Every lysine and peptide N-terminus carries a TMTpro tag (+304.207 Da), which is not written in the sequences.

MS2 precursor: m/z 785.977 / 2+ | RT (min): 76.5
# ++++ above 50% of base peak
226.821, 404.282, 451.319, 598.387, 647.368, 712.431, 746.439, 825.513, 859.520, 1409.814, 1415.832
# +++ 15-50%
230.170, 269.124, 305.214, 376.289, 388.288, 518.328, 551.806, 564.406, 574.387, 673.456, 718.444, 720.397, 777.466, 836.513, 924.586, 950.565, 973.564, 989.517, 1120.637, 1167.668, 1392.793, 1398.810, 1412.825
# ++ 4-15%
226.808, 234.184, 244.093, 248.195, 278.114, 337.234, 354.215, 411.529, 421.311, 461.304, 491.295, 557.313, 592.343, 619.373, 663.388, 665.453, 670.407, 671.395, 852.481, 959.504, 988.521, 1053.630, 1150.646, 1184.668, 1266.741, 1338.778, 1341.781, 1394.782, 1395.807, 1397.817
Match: VNEVLNFK - 0.99
Theoretical neutral mass: 1569.9376 Da
Intensity explained: 52%
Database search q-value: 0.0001
Protein match: Lipoprotein releasing system transmembrane protein (lolC, Q6MMY1)
Residues: 117-124
Organism: Bdellovibrio bacteriovorus
Observed mass: 1569.939 Da
Order not shown by the fragments: none
Fragment assignments:
- 244.09: NE internal
- 305.21: whole tag
- 376.29: a1
- 404.28: b1
- 451.32: y1
- 518.33: b2
- 598.39: y2
- 619.37: a3
- 647.37: b3
- 712.43: y3
- 718.44: a4
- 746.44: b4
- 777.47: p-NH3 2+
- 825.51: y4
- 859.52: b5
- 924.59: y5
- 973.56: b6
- 1053.63: y6
- 1120.64: b7
- 1150.65: y7-NH3
- 1167.67: y7

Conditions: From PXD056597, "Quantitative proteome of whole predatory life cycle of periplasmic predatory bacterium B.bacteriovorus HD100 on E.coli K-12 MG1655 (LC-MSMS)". The sample was obtained from Bdellovibrio bacteriovorus HD100. Digestion was done with trypsin. The instrument used was Orbitrap Fusion Lumos.